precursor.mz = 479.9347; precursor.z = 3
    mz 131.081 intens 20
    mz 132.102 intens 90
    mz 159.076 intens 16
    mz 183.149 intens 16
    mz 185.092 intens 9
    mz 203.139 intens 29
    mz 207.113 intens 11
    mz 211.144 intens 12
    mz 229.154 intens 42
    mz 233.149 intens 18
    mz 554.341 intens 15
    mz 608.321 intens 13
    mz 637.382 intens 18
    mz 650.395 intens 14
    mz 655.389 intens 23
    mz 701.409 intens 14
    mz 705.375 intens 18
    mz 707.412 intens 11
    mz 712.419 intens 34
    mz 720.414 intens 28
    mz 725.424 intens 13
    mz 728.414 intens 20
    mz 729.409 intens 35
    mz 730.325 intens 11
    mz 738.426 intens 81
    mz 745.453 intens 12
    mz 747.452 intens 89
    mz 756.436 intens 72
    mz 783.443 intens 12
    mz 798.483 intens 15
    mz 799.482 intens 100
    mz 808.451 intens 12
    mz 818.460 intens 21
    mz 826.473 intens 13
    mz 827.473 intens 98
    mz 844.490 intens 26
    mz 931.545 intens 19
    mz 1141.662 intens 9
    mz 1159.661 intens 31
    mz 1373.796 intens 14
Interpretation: SPRQVHLLLDM(ox)L, near certain, 99%
Chemical formula: C63H108N18O18S
Error: +0.9 ppm
Share of listed intensity explained: 17%
Backbone bonds with an ion: 6 of 11
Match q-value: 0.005
Protein's organism: Homo sapiens
Precursor neutral mass: 1436.782 Da
Peak assignments:
mz,ion
132.102,y1+
185.092,b2+
705.375,b6+
818.460,b7+
931.545,b8+
1141.662,b10-H2O+
1159.661,b10+

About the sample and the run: The sample analysed here came from Homo sapiens. Recorded for this sample: strain: C1R.B*07:02; material: B-lymphoblastoid cells; genotype: transfected with HLA-B*07:02; treatment: uninfected; extract: HLA class I peptides immunopurified with W6/32 antibody; fraction: pool 5. A protease was not used on the sample before the peptides were measured. Acquisition was done on Q Exactive.